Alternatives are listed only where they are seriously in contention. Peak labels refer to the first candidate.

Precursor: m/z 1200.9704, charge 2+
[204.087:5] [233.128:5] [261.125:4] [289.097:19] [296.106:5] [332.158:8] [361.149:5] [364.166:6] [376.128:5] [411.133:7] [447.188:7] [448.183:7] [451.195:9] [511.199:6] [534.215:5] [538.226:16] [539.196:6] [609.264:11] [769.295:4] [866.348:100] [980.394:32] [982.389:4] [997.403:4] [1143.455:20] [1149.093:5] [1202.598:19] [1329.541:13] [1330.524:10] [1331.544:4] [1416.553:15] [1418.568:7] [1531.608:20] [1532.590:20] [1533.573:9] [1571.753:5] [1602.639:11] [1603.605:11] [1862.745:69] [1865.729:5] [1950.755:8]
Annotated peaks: 364.17 (y3+ +C(cam)GK); 451.20 (y4+ +S); 538.23 (y5+ +S); 609.26 (y6+ +A); 769.30 (y7+ +C(cam)); 866.35 (y8+ +P); 980.39 (y9+ +N); 1143.46 (y10+ +Y); 1329.54 (y11+ +W); 1416.55 (y12+ +S); 1531.61 (y13+ +N(deam)); 1602.64 (y14+ +A); 1862.75 (y16+ +PY); 289.10 (b3+ +GAC(cam)); 539.20 (b5+ +YS); 1950.76 (b17+); 511.20 (a5+); 233.13 (int PY-CO); 261.13 (int PY); 332.16 (int PYA); 411.13 (int C(cam)YS); 447.19 (int PYAN(deam))
Leading candidate: GAC(cam)YSPYAN(deam)SWYNPC(cam)ASSC(cam)GK
Match probability: 0.98
Precursor error: +0.7 ppm | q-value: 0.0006 | Source protein: Protein-glutamine gamma-glutamyltransferase K (tgm1l2, A0AC58IMJ0) | Species: Danio rerio | Measured neutral mass: 2399.926 Da | Stretches of unproven order: G1-C3, Y4-S5, P6-Y7, C19-K21

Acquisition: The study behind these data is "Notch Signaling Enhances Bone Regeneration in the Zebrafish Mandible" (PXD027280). The specimen is from Danio rerio. The sample: material: regenerating mandible tissue. Peptides were generated by digestion with trypsin. Data were collected on Q Exactive HF. Charge deconvolution was applied to those fragments whose charge was readable.